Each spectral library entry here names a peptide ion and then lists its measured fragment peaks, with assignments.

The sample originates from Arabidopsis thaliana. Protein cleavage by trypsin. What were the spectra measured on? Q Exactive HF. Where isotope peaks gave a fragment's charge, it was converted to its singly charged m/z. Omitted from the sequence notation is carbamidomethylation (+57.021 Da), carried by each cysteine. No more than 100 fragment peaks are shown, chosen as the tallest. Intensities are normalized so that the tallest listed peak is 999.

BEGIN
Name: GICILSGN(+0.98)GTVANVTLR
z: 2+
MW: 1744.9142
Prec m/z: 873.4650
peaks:
120.081=16,
129.102=13,
133.043=181 <imm. C(cam)>,
136.076=17,
143.118=39 <a2>,
147.112=17,
159.091=11,
171.113=39 <b2>,
175.119=62 <y1>,
183.113=14 <internal-LS-18>,
188.139=15,
199.181=31 <internal-IL-28>,
201.123=11 <internal-LS>,
216.098=13,
227.176=38 <internal-IL>,
240.134=97,
244.093=65,
246.127=150 <internal-IC-28>,
274.122=179 <internal-IC>,
284.196=14,
288.204=23 <y2>,
303.147=34 <a3>,
308.197=23,
309.155=10,
325.223=44,
329.146=19,
331.143=737 <b3>,
342.186=12,
353.218=260,
357.177=63,
387.206=71 <internal-ICI>,
389.251=107 <y3>,
399.207=31,
400.161=18,
416.233=57 <a4>,
418.174=27,
422.239=21,
440.250=16,
444.228=293 <b4>,
457.251=15,
466.303=14,
474.240=20 <internal-CILS>,
479.260=14,
486.237=14,
488.319=30 <y4>,
503.265=13,
512.293=24,
513.241=21,
529.316=81 <a5>,
531.259=53,
557.315=64 <b5>,
570.268=17,
571.381=38,
588.283=11,
602.363=56 <y5>,
616.351=30 <a6>,
626.334=22 <b6-18>,
642.417=11,
642.848=10 <y13-18(2+)>,
643.338=17 <y13-17(2+)>,
644.341=30 <b6>,
673.400=117 <y6>,
683.355=11 <b7-18>,
713.332=10,
772.468=72 <y7>,
809.419=25,
860.524=13,
864.440=13,
928.433=14,
930.538=274 <y9>,
1027.540=31,
1045.566=234 <y10>,
1076.603=33,
1084.580=21 <y11-18>,
1102.585=567 <y11>,
1171.601=87 <y12-18>,
1189.617=999 <y12>,
1191.608=22,
1205.644=22,
1259.620=23,
1276.681=42,
1284.702=38 <y13-18>,
1285.685=29 <y13-17>,
1286.664=11,
1302.701=615 <y13>,
1304.681=17,
1389.774=24,
1390.757=14,
1415.784=130 <y14>,
1557.798=16 <y15-18>,
2290.147=23
END
Est. probability: 99%